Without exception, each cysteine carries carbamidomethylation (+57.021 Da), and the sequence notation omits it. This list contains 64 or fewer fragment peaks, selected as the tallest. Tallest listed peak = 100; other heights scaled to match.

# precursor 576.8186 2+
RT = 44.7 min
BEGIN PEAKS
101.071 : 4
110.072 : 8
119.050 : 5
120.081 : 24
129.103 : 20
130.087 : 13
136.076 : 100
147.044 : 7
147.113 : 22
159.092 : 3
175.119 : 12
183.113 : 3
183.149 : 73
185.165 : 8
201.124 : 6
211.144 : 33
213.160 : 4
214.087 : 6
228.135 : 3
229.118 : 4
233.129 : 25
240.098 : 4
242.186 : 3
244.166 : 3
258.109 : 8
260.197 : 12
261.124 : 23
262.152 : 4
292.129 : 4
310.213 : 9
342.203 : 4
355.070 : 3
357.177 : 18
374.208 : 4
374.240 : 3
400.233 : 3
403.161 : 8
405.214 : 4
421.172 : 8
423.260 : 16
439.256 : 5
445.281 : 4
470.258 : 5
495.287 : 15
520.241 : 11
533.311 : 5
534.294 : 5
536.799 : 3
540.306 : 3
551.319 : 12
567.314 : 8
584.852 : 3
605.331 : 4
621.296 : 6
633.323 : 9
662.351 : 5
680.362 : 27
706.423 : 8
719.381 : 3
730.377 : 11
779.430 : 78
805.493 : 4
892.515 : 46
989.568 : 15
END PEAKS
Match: YPIVEQYLK - 99%
Elemental formula: C56H85N11O15; Explained intensity: 84%; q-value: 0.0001; Precursor neutral mass: 1151.623 Da; Order taken from the database: none
Peaks accounted for:
BEGIN PEAKS
101.071 : 4 imm(Q)
110.072 : 8 ?
119.050 : 5 ?
120.081 : 24 ?
129.103 : 20 y(1)-H2O
130.087 : 13 y(1)-NH3
136.076 : 100 imm(Y)
147.044 : 7 ?
147.113 : 22 y(1)
159.092 : 3 ?
175.119 : 12 ?
183.113 : 3 ?
183.149 : 73 int PI-CO
185.165 : 8 int IV-CO
201.124 : 6 int VE-CO
211.144 : 33 int PI
213.160 : 4 int IV
214.087 : 6 ?
228.135 : 3 ?
229.118 : 4 int VE
233.129 : 25 a(2)
240.098 : 4 int EQ-H2O
242.186 : 3 y(2)-H2O
244.166 : 3 ?
258.109 : 8 int EQ
260.197 : 12 y(2)
261.124 : 23 b(2)
262.152 : 4 ?
292.129 : 4 int QY
310.213 : 9 int PIV
342.203 : 4 int IVE
355.070 : 3 ?
357.177 : 18 int VEQ
374.208 : 4 b(3)
374.240 : 3 ?
400.233 : 3 ?
403.161 : 8 int EQY-H2O
405.214 : 4 int QYL
421.172 : 8 int EQY
423.260 : 16 y(3)
439.256 : 5 int PIVE
445.281 : 4 ?
470.258 : 5 int IVEQ
495.287 : 15 y(8)++
520.241 : 11 int VEQY
533.311 : 5 y(4)-H2O
534.294 : 5 y(4)-NH3
536.799 : 3 ?
540.306 : 3 ?
551.319 : 12 y(4)
567.314 : 8 int PIVEQ
584.852 : 3 ?
605.331 : 4 ?
621.296 : 6 ?
633.323 : 9 ?
662.351 : 5 y(5)-H2O
680.362 : 27 y(5)
706.423 : 8 ?
719.381 : 3 ?
730.377 : 11 b(6)
779.430 : 78 y(6)
805.493 : 4 ?
892.515 : 46 y(7)
989.568 : 15 y(8)
END PEAKS

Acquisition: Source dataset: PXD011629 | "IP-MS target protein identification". Sample details: material: SDS-PAGE gel band of immunoprecipitate; treatment: immunoprecipitation with monoclonal antibody; extract: antibody pull-down, in-gel digest. Digestion enzyme: trypsin. The peptide ions were fragmented by HCD.